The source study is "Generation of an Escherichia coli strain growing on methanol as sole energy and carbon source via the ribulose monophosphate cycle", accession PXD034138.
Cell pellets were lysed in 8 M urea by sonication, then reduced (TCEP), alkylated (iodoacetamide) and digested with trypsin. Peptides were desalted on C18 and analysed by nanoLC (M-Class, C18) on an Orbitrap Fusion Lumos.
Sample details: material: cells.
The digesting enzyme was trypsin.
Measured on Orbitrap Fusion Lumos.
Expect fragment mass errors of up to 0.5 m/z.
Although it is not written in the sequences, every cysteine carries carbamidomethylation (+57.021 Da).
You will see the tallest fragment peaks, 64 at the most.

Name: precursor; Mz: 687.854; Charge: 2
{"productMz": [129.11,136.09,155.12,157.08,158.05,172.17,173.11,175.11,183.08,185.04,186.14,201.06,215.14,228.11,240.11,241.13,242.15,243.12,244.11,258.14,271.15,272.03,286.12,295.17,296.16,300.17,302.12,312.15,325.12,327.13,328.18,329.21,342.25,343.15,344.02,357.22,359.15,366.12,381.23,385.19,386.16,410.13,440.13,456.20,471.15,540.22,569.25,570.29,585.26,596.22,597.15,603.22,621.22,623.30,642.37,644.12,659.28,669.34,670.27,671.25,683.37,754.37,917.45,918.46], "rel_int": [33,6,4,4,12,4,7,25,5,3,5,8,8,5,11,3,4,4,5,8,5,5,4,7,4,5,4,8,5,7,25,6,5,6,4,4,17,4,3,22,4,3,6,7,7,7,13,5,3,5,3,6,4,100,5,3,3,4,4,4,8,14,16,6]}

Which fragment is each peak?
136.09 imm(Y)
157.08 y1-H2O
158.05 y1-NH3
173.11 a2
175.11 y1
183.08 b2-H2O
201.06 b2
244.11 y2-H2O
302.12 a3
312.15 b3-H2O
359.15 y3
440.13 b4-H2O
569.25 y5
570.29 y5 M+1
603.22 b5-H2O
621.22 b5
623.30 y11^2
683.37 y6
754.37 y7
917.45 y8
918.46 y8 M+1

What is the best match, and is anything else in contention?
1) EAEKYANPIPSR | very strong, 99%

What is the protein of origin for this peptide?
Ribonuclease R (rnr, P21499), residues 10 to 21.

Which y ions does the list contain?
y1, y3, y5, y6, y7, y8 and y11.